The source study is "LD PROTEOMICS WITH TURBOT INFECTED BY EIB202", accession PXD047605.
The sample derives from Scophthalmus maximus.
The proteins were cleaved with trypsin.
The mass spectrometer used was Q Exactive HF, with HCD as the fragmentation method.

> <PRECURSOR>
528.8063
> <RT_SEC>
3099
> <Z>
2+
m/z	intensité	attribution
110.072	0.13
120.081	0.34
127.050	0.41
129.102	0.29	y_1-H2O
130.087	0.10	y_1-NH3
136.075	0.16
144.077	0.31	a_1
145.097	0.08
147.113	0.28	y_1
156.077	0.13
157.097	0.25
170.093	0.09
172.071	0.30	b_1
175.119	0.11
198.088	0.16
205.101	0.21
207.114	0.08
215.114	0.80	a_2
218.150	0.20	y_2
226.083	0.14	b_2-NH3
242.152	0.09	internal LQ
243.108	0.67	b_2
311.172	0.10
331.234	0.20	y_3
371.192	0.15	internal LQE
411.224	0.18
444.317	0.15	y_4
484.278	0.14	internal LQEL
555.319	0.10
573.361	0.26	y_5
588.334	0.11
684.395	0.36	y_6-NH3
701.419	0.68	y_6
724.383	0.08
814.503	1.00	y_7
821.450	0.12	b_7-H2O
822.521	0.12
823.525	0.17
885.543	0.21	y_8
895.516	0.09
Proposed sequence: [+57.0215]-NALQELLAK
Chance of being right: 0.80
Observed mass: 1055.598 Da